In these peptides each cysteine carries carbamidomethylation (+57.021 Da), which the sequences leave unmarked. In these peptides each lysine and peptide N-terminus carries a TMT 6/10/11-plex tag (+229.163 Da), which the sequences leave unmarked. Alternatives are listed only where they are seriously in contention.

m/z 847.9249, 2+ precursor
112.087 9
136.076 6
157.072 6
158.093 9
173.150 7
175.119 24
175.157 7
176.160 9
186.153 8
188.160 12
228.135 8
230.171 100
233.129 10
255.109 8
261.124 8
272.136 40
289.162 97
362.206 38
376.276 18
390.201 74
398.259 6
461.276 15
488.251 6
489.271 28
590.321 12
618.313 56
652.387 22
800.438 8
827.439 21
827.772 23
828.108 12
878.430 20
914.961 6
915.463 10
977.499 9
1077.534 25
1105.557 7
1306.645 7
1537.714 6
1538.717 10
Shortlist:
* CVEPYVQVSDNR [very strong, 99%]
Precursor error: +3.3 ppm | Matched intensity: 74% | Bonds covered: 8 of 11 | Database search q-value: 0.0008 | Organism: Mus musculus | Precursor neutral mass: 1693.835 Da
Assigned peaks:
imm R-NH3: 112.09
imm Y: 136.08
y1-NH3: 158.09
y1: 175.12
int VQ: 228.14
whole tag: 230.17
int PY-CO: 233.13
int PY: 261.12
y2-NH3: 272.14
y2: 289.16
a1: 362.21
b1: 390.20
a2: 461.28
int PYVQ: 488.25
b2: 489.27
a3: 590.32
b3: 618.31
b5: 878.43
b6: 977.50
y9: 1077.53
b7: 1105.56

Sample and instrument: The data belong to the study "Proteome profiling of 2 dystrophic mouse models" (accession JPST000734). This one is from Mus musculus. Conditions of this sample: strain: C57BL/6 background; material: tibialis anterior muscle; health: mixed: healthy and Duchenne muscular dystrophy models; multiplexed genotypes: wild type, mdx, mdx52 (3 mice each); fraction: IEF fraction 36. Peptides were generated by digestion with trypsin. Precursors were fragmented using HCD; instrument: Q Exactive.